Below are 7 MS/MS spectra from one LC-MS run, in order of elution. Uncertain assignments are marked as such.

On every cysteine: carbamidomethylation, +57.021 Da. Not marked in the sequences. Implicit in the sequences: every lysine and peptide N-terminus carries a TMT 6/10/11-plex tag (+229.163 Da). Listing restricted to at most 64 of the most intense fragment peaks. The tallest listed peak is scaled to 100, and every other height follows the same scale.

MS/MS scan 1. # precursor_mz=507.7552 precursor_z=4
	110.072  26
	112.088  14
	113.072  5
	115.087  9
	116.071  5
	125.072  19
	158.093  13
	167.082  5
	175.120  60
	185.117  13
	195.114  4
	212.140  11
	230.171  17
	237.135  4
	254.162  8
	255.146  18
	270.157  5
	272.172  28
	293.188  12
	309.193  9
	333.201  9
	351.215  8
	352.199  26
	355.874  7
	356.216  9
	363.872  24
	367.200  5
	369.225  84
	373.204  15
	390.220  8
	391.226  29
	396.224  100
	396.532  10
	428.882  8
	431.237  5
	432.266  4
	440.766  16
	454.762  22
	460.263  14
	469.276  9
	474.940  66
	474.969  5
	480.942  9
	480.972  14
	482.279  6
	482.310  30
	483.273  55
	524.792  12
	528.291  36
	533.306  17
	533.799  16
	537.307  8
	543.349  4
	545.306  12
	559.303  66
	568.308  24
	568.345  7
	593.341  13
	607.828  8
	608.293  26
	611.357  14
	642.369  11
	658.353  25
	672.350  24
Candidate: unidentified
Precursor neutral mass: 2026.992 Da

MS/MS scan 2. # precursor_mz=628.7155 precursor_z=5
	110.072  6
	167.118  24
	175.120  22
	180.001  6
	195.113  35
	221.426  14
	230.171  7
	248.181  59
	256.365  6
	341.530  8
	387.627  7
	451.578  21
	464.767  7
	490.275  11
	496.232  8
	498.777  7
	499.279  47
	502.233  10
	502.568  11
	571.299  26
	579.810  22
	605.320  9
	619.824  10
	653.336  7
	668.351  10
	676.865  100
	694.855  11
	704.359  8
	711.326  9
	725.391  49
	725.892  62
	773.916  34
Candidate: none found
Precursor neutral mass: 3138.541 Da

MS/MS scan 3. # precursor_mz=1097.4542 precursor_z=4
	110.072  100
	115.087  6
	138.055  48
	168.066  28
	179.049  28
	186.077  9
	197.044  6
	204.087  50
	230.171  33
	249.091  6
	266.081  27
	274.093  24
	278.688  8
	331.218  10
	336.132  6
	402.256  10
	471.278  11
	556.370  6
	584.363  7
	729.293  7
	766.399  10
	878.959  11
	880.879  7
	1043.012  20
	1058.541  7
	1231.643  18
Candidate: unknown
Precursor neutral mass: 4385.788 Da

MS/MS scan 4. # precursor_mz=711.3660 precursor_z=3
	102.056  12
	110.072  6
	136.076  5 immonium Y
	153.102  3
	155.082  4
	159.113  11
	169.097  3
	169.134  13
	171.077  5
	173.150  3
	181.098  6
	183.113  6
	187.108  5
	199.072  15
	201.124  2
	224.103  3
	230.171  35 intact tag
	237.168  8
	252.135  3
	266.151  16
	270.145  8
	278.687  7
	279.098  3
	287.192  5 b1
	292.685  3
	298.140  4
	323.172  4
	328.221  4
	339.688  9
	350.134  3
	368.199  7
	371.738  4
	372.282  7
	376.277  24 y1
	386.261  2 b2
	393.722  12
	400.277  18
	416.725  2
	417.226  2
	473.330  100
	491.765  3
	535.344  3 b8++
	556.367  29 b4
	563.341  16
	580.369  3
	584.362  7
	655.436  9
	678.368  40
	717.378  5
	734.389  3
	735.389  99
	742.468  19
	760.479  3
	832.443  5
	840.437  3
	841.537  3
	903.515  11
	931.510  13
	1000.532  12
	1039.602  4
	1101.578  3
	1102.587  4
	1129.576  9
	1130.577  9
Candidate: GVVARLFPY[+79.9663]S[+79.9663]NYK
Match confidence: 0.20
Also possible: GVVARLFPY[+79.9663]SNY[+79.9663]K (0.10)
Precursor neutral mass: 2131.076 Da

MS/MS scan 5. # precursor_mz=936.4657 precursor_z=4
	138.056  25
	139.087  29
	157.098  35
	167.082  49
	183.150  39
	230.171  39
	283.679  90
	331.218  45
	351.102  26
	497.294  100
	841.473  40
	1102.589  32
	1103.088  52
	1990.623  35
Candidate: no peptide assigned
Precursor neutral mass: 3741.834 Da

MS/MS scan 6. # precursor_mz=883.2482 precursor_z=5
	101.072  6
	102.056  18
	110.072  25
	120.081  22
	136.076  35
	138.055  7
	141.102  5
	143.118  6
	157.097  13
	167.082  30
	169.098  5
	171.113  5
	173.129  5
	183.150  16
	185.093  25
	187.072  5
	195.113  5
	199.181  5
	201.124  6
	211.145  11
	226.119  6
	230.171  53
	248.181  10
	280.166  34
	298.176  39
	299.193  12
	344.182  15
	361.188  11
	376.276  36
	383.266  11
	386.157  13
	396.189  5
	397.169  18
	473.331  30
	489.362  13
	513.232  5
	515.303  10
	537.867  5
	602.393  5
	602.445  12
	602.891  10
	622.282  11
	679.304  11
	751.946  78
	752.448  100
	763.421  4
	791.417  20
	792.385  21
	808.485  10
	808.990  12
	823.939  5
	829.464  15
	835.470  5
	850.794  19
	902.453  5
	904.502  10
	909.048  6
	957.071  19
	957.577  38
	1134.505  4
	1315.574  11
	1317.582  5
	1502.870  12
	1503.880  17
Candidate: not identified
Precursor neutral mass: 4411.205 Da

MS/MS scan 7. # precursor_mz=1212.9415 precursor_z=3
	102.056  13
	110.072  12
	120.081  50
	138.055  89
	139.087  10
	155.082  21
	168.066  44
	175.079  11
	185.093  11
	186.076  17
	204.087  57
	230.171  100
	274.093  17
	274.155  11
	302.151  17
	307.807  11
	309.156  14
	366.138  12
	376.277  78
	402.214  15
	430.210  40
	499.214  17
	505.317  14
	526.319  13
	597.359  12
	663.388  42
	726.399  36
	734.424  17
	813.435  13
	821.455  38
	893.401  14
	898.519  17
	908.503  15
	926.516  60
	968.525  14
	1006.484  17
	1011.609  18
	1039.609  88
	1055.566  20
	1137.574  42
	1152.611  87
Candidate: unidentified
Precursor neutral mass: 3635.803 Da

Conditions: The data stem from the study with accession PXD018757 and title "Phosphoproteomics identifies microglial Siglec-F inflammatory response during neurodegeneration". Derived from Mus musculus. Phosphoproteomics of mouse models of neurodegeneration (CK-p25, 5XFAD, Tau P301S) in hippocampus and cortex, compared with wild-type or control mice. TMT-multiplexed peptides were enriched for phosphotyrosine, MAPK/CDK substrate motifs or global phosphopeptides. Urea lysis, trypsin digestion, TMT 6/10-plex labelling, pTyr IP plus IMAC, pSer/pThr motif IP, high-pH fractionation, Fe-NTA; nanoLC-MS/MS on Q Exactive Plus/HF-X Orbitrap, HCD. Sample conditions: method: TMT labelled, phosphopeptide enrichment, LC-MS/MS. Enzyme used for proteolysis: trypsin. The method of fragmentation was HCD.